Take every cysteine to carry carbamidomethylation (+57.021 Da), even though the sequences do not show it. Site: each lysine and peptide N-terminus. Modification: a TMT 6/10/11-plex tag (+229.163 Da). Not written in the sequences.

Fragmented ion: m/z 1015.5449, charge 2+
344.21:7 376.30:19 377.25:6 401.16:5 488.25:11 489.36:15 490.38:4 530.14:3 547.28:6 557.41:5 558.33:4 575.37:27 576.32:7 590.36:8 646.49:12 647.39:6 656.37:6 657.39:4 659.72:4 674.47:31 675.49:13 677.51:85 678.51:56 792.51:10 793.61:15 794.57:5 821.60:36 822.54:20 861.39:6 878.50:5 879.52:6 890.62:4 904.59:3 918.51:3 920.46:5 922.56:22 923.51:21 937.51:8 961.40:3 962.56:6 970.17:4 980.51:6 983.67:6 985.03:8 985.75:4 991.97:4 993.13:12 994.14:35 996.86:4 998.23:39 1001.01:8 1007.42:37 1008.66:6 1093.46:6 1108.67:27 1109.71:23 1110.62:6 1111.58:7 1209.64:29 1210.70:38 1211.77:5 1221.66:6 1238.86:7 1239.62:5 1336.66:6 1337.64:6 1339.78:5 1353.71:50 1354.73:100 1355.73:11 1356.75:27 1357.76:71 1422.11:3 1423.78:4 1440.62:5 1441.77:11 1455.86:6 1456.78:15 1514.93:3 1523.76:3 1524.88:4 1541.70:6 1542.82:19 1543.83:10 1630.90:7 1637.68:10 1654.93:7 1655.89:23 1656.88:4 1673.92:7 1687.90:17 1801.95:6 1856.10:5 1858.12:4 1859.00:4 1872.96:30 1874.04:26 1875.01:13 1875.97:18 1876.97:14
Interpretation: NGSSVFTTSQDSTLK
Estimated confidence: firm, 99%
Modifications: only the fixed ones
Molecular formula: C81[13C]8H146N20[15N]2O31
Calculated monoisotopic mass: 2029.0733 Da
Share of listed intensity explained: 47%
Cleavages seen: 13 of 14
Taxon: Homo sapiens
Precursor neutral mass: 2029.075 Da
Peak labels:
mz,ion
376.30,y1
489.36,y2
590.36,y3
677.51,y4
792.51,y5
920.46,y6
1108.67,y8
1209.64,y9
1356.75,y10
1455.86,y11
1542.82,y12
344.21,b1
401.16,b2
488.25,b3
575.37,b4
674.47,b5
821.60,b6
922.56,b7
1110.62,b9
1353.71,b11
1440.62,b12
1541.70,b13
1654.93,b14
1339.78,y10-NH3
557.41,b4-H2O
656.37,b5-H2O
904.59,b7-H2O
1221.66,b10-NH3
1336.66,b11-NH3
1423.78,b12-NH3
1523.76,b13-H2O
547.28,a4
646.49,a5
793.61,a6
1210.70,a10
377.25,y1 isotope
490.38,y2 isotope
576.32,b4 isotope
675.49,b5 isotope
822.54,b6 isotope
1109.71,y8 isotope
1337.64,b11-NH3 isotope
1543.83,y12 isotope

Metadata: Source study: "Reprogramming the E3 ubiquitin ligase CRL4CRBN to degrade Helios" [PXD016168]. Origin (species): Homo sapiens. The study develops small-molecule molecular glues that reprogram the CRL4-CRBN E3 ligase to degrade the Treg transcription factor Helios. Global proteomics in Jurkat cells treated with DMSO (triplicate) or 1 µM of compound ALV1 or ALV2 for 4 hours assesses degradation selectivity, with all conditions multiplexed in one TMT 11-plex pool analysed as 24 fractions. Experimental condition: run type: fraction series; strain: Jurkat; material: cells; health: T-cell acute lymphoblastic leukemia cell line; time: 4 hours; tmt channels: vehicle (DMSO) x3, ALV1 1 µM, ALV2 1 µM; fraction: 24. The enzyme used for digestion was trypsin. The peptide ions were fragmented by CID; the mass spectrometer was Orbitrap Fusion Lumos. Fragments were measured at unit resolution, so match them within 0.5 m/z.